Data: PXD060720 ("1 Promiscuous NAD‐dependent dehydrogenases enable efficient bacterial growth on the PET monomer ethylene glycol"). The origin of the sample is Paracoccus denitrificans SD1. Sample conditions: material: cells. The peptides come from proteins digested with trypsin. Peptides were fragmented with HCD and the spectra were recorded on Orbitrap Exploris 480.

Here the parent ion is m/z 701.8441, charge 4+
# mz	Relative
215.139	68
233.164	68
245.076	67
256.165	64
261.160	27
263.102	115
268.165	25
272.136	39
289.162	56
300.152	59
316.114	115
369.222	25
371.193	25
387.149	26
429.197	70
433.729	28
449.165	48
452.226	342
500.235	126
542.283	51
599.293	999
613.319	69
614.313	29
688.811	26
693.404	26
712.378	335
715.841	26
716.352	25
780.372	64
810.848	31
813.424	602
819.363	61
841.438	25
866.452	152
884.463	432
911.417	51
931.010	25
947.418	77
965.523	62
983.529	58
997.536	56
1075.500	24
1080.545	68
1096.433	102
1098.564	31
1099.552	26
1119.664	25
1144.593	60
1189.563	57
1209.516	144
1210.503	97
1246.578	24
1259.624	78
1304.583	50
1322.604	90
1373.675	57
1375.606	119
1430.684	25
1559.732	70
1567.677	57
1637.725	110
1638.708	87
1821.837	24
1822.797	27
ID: AIADEILDRFDNGEFDVATLFYNR (0.99)
Modifications: none
Bonds covered: 19 of 23
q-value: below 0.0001
Source protein: ATP synthase gamma chain (atpG, A1B8N9)
Organism: Paracoccus denitrificans
Labelled peaks:
289.162: y2
452.226: y3
599.293: y4
300.152: y4(2+)
712.378: y5
813.424: y6
884.463: y7
983.529: y8
1098.564: y9
716.352: y12(2+)
256.165: b3
371.193: b4
500.235: b5
613.319: b6
841.438: b8
997.536: b9
1144.593: b10
1259.624: b11
1373.675: b12
1430.684: b13
1559.732: b14
780.372: b14(2+)
1821.837: b16
911.417: b16(2+)
272.136: y2-17
866.452: y7-18
433.729: y7-18(2+)
965.523: y8-18
1080.545: y9-18
614.313: y10-18(2+)
215.139: internal TL
233.164: internal LF-28
245.076: internal DE
261.160: internal LF
263.102: internal FD
316.114: internal ADE
429.197: internal IADE
449.165: internal GEFD